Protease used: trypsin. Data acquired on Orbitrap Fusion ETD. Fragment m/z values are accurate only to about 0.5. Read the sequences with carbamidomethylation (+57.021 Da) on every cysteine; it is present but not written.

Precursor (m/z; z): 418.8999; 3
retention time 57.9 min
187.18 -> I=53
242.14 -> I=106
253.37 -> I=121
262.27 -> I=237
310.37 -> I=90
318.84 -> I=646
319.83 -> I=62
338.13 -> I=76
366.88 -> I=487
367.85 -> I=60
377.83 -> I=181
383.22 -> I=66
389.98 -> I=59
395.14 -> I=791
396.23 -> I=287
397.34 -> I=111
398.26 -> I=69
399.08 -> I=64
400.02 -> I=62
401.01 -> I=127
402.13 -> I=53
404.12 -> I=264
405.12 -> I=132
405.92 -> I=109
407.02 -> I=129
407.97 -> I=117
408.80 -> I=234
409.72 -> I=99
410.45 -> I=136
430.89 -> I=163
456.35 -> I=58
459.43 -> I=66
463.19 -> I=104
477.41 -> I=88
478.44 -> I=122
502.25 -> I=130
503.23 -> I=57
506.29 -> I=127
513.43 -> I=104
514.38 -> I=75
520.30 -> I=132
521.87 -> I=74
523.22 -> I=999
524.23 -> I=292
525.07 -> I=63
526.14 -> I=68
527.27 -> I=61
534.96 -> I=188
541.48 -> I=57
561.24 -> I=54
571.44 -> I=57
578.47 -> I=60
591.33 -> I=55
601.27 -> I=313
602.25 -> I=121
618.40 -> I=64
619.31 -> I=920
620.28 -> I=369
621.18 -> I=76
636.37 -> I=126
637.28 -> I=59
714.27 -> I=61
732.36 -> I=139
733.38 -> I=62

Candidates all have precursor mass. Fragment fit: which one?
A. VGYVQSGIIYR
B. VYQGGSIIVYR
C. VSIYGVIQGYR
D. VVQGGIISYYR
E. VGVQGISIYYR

C
b and y ions with a match: 4 for A, 3 for B, 16 for C, 3 for D and 3 for E.

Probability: 99%
Interpreted peaks: 187.18 b2; 262.27 y4++; 318.84 y5++; 338.13 y2; 366.88 b7++; 395.14 y3; 396.23 y3 iso1; 430.89 b8++; 463.19 b4; 478.44 y8++; 502.25 b5-H2O; 503.23 b5-H2O iso1; 520.30 b5; 523.22 y4; 524.23 y4 iso1; 534.96 y9++; 578.47 y10++; 601.27 b6-H2O; 602.25 b6-H2O iso1; 619.31 b6; 620.28 b6 iso1; 636.37 y5; 637.28 y5 iso1; 732.36 b7; 733.38 b7 iso1